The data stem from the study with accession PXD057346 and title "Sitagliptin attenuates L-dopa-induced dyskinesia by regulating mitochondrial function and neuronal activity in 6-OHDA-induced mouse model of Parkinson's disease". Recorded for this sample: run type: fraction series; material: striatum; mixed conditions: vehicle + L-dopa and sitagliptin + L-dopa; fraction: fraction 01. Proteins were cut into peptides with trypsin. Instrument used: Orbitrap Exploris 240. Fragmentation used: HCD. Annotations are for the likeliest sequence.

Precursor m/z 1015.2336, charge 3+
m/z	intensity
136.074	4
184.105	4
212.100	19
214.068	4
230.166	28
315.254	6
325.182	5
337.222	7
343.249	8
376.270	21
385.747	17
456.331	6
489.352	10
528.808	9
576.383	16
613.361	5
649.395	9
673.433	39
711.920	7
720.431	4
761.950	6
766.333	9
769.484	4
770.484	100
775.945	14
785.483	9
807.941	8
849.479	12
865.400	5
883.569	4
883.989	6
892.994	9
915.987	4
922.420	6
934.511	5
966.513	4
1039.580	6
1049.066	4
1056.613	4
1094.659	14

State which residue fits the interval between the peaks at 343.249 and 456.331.
gap=113.082; residue=leucine or isoleucine (L/I); residue mass=113.084

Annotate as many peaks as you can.
y1 (376.270); y2 (489.352); y3 (576.383); y4 (673.433); y4²⁺ (337.222); y5 (770.484); y5²⁺ (385.747); y6 (883.569); y8 (1094.659); b1 (343.249); b2 (456.331); b5 (785.483); b7 (1056.613); b7²⁺ (528.808); b12²⁺ (807.941); b7-NH3 (1039.580); b14-H2O²⁺ (915.987); b15-H2O²⁺ (966.513); a1 (315.254); PN-CO internal (184.105); PN internal (212.100); PNL internal (325.182); cleaved tag (230.166)

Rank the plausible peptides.
1) (tmt)-LLTIDRDLM(ox)VAQFSTPNLPPSLK(tmt) (99%)

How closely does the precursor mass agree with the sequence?
Referenced to the computed m/z of 1015.2471, the error is -13.2 ppm.